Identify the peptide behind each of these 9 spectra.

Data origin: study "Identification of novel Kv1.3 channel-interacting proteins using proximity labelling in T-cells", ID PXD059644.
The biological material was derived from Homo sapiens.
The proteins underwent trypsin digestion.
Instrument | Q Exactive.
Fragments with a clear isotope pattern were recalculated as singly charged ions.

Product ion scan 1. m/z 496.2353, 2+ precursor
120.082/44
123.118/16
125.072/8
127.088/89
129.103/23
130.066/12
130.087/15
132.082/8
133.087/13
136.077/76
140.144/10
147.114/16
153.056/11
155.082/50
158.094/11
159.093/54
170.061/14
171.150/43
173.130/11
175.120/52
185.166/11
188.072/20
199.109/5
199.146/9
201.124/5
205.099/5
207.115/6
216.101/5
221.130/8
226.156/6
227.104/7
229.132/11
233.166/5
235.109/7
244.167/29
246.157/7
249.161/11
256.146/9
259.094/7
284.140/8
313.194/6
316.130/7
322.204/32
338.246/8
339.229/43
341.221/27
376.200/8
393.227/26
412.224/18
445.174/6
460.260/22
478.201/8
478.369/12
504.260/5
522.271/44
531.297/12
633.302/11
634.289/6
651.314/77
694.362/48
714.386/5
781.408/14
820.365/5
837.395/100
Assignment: GPWEEFAR
P(correct): 99%
Marked peaks: 175.120 = y1 +R, 246.157 = y2 +A, 393.227 = y3 +F, 522.271 = y4 +E, 651.314 = y5 +E, 837.395 = y6 +W, 155.082 = b2 +GP, 158.094 = y1-NH3, 229.132 = y2-NH3, 376.200 = y3-NH3, 504.260 = y4-H2O, 633.302 = y5-H2O, 634.289 = y5-NH3, 820.365 = y6-NH3, 127.088 = a2, 256.146 = internal PW-CO, 259.094 = internal EE, 284.140 = internal PW, 316.130 = internal WE, 445.174 = internal WEE, 120.082 = immonium F, 159.093 = immonium W

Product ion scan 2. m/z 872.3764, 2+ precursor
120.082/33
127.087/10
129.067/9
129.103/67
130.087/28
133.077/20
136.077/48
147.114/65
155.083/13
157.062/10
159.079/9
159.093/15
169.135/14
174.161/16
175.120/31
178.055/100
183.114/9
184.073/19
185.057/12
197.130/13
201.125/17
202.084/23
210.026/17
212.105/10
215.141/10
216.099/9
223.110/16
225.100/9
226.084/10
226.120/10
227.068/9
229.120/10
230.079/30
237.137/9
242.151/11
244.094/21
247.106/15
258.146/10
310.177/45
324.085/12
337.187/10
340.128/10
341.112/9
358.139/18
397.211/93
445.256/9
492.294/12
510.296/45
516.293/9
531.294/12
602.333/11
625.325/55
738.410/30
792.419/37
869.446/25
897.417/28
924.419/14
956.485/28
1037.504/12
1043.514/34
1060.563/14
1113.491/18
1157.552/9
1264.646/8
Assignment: NDQDNNSSMIDISYK
P(correct): 99%
Marked peaks: 147.114 = y1 +K, 310.177 = y2 +Y, 397.211 = y3 +S, 510.296 = y4 +I, 625.325 = y5 +D, 738.410 = y6 +I, 869.446 = y7 +M, 956.485 = y8 +S, 1043.514 = y9 +S, 1157.552 = y10 +N, 230.079 = b2 +ND, 358.139 = b3 +Q, 129.103 = y1-H2O, 130.087 = y1-NH3, 340.128 = b3-H2O, 341.112 = b3-NH3, 202.084 = a2, 183.114 = internal IS-H2O, 201.125 = internal IS, 216.099 = internal DQ-CO, 229.120 = internal ID, 244.094 = internal DQ, 136.077 = immonium Y

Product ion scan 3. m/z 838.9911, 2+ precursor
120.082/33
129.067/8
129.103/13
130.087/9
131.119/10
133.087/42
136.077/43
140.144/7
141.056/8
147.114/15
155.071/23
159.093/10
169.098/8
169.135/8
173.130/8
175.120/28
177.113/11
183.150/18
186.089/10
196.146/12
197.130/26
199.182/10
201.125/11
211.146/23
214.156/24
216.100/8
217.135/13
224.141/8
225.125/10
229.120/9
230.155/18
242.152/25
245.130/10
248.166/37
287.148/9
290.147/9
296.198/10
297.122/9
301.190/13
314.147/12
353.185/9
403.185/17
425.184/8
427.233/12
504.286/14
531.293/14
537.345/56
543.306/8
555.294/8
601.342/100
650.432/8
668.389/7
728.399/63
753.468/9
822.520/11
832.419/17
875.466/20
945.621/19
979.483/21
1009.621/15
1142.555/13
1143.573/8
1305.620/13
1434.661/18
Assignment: LQGQQLPVVLPPIM[+15.9949]K
P(correct): 99%
Marked peaks: 147.114 = y1 +K, 504.286 = y4 +PIM[+15.9949], 601.342 = y5 +P, 1009.621 = y9, 242.152 = b2 +LQ, 427.233 = b4 +GQ, 555.294 = b5 +Q, 129.103 = y1-H2O, 130.087 = y1-NH3, 537.345 = y5-CH4SO, 650.432 = y6-CH4SO, 945.621 = y9-CH4SO, 224.141 = b2-H2O, 225.125 = b2-NH3, 214.156 = a2, 296.198 = internal PVV, 314.147 = internal QGQ

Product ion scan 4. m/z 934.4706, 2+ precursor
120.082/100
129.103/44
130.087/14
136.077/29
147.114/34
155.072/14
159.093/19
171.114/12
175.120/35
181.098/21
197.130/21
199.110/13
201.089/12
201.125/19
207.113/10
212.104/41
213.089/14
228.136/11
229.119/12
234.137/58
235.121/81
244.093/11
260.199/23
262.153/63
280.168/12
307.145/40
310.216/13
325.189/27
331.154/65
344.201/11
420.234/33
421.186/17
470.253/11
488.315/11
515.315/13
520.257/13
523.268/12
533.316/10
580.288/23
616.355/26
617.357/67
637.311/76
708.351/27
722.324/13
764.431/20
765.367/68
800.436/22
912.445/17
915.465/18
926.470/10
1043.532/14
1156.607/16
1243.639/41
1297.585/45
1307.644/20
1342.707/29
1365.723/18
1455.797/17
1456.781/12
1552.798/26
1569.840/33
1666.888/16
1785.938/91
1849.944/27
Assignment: HPNIVSLQDVLM[+15.9949]QDSR
P(correct): 90%
Marked peaks: 175.120 = y1 +R, 262.153 = y2 +S, 765.367 = y6, 1307.644 = y11, 235.121 = b2 +HP, 800.436 = y7-CH4SO, 915.465 = y8-CH4SO, 1156.607 = y10-CH4SO, 1243.639 = y11-CH4SO, 1342.707 = y12-CH4SO, 1455.797 = y13-CH4SO, 1569.840 = y14-CH4SO, 1666.888 = y15-CH4SO, 331.154 = b3-H2O

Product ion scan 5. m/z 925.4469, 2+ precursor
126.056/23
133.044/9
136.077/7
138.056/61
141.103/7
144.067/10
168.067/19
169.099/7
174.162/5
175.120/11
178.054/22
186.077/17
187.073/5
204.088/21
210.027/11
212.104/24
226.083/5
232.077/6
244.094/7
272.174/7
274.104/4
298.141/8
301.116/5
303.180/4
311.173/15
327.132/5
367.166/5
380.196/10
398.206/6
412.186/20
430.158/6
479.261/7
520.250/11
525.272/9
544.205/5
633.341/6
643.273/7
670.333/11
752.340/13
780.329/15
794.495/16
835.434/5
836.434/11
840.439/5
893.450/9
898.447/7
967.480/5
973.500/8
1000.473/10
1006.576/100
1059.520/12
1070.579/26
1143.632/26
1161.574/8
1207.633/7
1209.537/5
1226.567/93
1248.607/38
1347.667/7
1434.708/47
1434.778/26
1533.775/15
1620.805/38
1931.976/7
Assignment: GDQENVHPDVM[+15.9949]LVQPR
P(correct): 90%
Marked peaks: 175.120 = y1 +R, 272.174 = y2 +P, 1070.579 = y9, 1207.633 = y10 +H, 301.116 = b3 +GDQ, 430.158 = b4 +E, 544.205 = b5 +N, 643.273 = b6 +V, 780.329 = b7 +H, 794.495 = y7-CH4SO, 1006.576 = y9-CH4SO, 1143.632 = y10-CH4SO, 752.340 = a7, 893.450 = precursor-CH4SO²⁺

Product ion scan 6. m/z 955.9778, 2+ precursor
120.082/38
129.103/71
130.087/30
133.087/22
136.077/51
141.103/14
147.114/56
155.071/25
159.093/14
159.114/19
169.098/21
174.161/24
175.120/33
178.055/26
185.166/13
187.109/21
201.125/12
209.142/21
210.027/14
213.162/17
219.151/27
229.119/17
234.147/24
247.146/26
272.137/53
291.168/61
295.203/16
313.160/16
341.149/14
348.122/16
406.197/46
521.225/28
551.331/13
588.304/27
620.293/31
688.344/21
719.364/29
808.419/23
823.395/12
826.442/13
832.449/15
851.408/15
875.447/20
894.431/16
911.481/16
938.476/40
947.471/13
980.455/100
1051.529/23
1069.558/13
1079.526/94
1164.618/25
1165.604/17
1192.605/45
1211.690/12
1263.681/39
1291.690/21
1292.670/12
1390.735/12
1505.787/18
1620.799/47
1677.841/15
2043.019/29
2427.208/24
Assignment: RDPAFTYEVIVVDDGSK
P(correct): 99%
Marked peaks: 147.114 = y1 +K, 234.147 = y2 +S, 291.168 = y3 +G, 406.197 = y4 +D, 521.225 = y5 +D, 620.293 = y6 +V, 719.364 = y7 +V, 832.449 = y8 +I, 272.137 = b2 +RD, 688.344 = b6, 851.408 = b7 +Y, 980.455 = b8 +E, 1079.526 = b9 +V, 1192.605 = b10 +I, 1291.690 = b11 +V, 1390.735 = b12 +V, 1505.787 = b13 +D, 1620.799 = b14 +D, 1677.841 = b15 +G, 129.103 = y1-H2O, 130.087 = y1-NH3, 1051.529 = a9, 1164.618 = a10, 1263.681 = a11, 947.471 = precursor-NH3²⁺, 141.103 = internal PA-CO, 169.098 = internal PA, 185.166 = internal VI-CO, 201.125 = internal EV-CO, 213.162 = internal VI, 229.119 = internal EV, 120.082 = immonium F, 136.077 = immonium Y

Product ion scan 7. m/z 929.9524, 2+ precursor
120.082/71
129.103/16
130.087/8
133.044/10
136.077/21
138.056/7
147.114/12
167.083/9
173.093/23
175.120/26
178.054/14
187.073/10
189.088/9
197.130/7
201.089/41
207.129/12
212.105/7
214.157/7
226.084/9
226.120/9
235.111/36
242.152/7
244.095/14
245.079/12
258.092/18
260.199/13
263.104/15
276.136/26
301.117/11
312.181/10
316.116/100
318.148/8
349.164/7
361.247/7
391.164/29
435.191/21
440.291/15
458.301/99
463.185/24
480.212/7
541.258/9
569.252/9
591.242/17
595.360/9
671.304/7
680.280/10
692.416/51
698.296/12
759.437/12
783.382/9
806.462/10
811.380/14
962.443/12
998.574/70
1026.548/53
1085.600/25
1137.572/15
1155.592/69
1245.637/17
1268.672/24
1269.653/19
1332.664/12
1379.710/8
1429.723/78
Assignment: AEDFQIEGYNPHPTIK
P(correct): 99%
Marked peaks: 147.114 = y1 +K, 260.199 = y2 +I, 361.247 = y3 +T, 458.301 = y4 +P, 595.360 = y5 +H, 692.416 = y6 +P, 806.462 = y7 +N, 1026.548 = y9 +GY, 1155.592 = y10 +E, 1268.672 = y11 +I, 201.089 = b2 +AE, 316.116 = b3 +D, 463.185 = b4 +F, 591.242 = b5 +Q, 129.103 = y1-H2O, 130.087 = y1-NH3, 440.291 = y4-H2O, 1137.572 = y10-H2O, 1379.710 = y12-NH3, 173.093 = a2, 435.191 = a4, 187.073 = internal EG, 212.105 = internal NP, 214.157 = internal QI-CO, 235.111 = internal DF-CO, 242.152 = internal QI, 245.079 = internal ED, 263.104 = internal DF, 276.136 = internal FQ, 349.164 = internal NPH, 391.164 = internal DFQ, 120.082 = immonium F, 136.077 = immonium Y

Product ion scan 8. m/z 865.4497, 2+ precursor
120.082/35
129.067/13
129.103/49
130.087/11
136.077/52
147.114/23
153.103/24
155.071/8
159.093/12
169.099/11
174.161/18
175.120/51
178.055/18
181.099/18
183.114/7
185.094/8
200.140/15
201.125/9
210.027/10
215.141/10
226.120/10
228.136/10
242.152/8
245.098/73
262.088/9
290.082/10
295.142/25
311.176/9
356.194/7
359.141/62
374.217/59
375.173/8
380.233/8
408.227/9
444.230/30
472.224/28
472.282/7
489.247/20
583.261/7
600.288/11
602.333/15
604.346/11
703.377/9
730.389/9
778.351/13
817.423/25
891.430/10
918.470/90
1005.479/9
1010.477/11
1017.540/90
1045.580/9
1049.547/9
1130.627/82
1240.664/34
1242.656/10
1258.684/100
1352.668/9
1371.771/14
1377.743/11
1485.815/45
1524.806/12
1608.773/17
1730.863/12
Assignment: PM[+15.9949]NIQLVTSQIDAQR
P(correct): 90%
Marked peaks: 175.120 = y1 +R, 374.217 = y3 +AQ, 489.247 = y4 +D, 602.333 = y5 +I, 730.389 = y6 +Q, 817.423 = y7 +S, 918.470 = y8 +T, 1017.540 = y9 +V, 1130.627 = y10 +L, 1258.684 = y11 +Q, 1371.771 = y12 +I, 1485.815 = y13 +N, 245.098 = b2 +PM[+15.9949], 359.141 = b3 +N, 472.224 = b4 +I, 600.288 = b5 +Q, 1240.664 = y11-H2O, 181.099 = b2-CH4SO, 295.142 = b3-CH4SO, 408.227 = b4-CH4SO, 583.261 = b5-NH3, 444.230 = a4, 183.114 = internal VT-H2O, 200.140 = internal NI-CO, 201.125 = internal VT, 228.136 = internal NI, 242.152 = internal IQ, 262.088 = internal M[+15.9949]N, 356.194 = internal NIQ, 375.173 = internal M[+15.9949]NI

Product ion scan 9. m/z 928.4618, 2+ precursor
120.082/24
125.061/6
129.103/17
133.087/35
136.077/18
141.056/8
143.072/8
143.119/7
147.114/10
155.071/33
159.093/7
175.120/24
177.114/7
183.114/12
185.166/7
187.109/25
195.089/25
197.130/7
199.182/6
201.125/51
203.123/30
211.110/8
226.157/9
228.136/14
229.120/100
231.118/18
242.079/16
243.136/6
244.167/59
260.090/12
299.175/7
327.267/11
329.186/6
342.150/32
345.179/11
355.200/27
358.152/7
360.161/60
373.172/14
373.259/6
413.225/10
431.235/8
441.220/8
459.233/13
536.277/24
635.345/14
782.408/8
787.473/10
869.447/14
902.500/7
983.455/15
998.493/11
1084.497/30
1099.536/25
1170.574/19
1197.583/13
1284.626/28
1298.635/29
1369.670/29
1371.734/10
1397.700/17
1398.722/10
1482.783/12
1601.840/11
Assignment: EVMVLNATESFVYEPK
P(correct): 99%
Marked peaks: 147.114 = y1 +K, 244.167 = y2 +P, 536.277 = y4 +YE, 635.345 = y5 +V, 782.408 = y6 +F, 869.447 = y7 +S, 998.493 = y8 +E, 1099.536 = y9 +T, 1170.574 = y10 +A, 1284.626 = y11 +N, 1397.700 = y12 +L, 229.120 = b2 +EV, 360.161 = b3 +M, 459.233 = b4 +V, 129.103 = y1-H2O, 226.157 = y2-H2O, 355.200 = y3-H2O, 211.110 = b2-H2O, 342.150 = b3-H2O, 441.220 = b4-H2O, 201.125 = a2, 431.235 = a4, 203.123 = internal VM-CO, 228.136 = internal LN, 231.118 = internal VM, 299.175 = internal LNA, 120.082 = immonium F, 136.077 = immonium Y